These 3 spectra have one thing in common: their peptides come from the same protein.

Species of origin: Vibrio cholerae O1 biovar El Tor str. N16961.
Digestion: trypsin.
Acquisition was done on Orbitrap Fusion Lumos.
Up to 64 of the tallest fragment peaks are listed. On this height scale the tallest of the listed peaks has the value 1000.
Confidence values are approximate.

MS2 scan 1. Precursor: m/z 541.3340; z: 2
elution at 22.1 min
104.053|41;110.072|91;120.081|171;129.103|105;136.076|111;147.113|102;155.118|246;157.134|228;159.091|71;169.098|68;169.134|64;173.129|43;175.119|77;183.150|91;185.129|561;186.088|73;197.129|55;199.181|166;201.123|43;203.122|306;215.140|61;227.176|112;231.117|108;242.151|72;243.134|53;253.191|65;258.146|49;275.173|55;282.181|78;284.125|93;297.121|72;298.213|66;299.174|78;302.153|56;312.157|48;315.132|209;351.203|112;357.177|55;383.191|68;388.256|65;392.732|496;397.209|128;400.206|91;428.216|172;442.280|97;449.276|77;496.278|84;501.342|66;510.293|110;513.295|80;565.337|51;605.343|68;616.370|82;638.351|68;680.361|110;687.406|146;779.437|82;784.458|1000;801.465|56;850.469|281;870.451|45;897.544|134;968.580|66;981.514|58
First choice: LALPADLLQK
Conf.: almost certain, 99%
Alternative assignments: n/a
Ion assignments:
784.458	y7
185.129	b2
392.732	y7²⁺
157.134	a2
199.181	int LL-CO
687.406	y6
897.544	y8
397.209	int LPAD
227.176	int LL
510.293	int PADLL
129.103	y1-H2O
147.113	y1
284.125	int PAD
616.370	y5
282.181	int ALP
449.276	y8²⁺
242.151	int LQ
169.098	int PA
638.351	int PADLLQ
968.580	y9
298.213	b3
501.342	y4
388.256	y3
275.173	y2
258.146	y2-NH3

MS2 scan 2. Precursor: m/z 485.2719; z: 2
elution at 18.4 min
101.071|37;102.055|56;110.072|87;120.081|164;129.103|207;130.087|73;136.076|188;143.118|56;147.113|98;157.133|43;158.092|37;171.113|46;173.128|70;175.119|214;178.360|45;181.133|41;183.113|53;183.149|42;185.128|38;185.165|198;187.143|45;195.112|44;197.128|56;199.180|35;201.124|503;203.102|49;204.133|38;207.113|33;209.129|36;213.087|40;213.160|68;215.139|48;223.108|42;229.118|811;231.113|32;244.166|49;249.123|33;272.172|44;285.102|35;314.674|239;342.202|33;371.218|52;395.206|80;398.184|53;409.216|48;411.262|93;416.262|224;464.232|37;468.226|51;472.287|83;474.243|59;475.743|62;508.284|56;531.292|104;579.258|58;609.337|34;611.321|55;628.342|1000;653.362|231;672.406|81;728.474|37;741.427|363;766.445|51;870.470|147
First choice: VELPDIQR
Conf.: almost certain, 99%
Alternative assignments: n/a
Ion assignments:
628.342	y5
229.118	b2
201.124	a2
741.427	y6
314.674	y5²⁺
416.262	y3
175.119	y1
870.470	y7
531.292	y4
102.055	immonium E
611.321	y5-NH3
371.218	y6²⁺
213.087	int PD
101.071	immonium Q
158.092	y1-NH3
342.202	b3

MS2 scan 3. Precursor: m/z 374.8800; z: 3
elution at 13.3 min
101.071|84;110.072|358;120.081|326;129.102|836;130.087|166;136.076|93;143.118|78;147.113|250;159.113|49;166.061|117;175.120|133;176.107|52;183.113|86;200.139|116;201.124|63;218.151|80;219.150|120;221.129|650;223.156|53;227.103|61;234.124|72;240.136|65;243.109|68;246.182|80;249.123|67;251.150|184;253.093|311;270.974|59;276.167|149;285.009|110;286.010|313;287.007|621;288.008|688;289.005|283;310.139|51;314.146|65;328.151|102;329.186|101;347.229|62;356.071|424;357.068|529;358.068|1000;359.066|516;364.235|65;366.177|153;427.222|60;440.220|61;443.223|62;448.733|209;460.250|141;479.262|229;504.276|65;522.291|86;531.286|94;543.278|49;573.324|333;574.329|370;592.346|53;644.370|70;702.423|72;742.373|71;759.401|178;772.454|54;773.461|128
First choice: IIHDLANQAK
Conf.: almost certain, 99%
Alternative assignments: n/a
Ion assignments:
129.102	y1-H2O
110.072	immonium H
147.113	y1
479.262	b4
448.733	y8²⁺
759.401	y7
130.087	y1-NH3
366.177	int IHD
460.250	y4
200.139	y2-H2O
329.186	y3-NH3
531.286	y5
101.071	immonium Q
218.151	y2
742.373	y7-NH3
644.370	y6
364.235	b3
314.146	int ANQ
240.136	b4²⁺
201.124	y2-NH3
443.223	y4-NH3
440.220	y8-NH3²⁺
592.346	b5

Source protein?
HD-GYP domain-containing protein (VC_2340, Q9KPM7).

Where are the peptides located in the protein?
VELPDIQR (32-39), IIHDLANQAK (89-98), LALPADLLQK (231-240).

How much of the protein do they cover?
Coverage 7% (28/384 residues).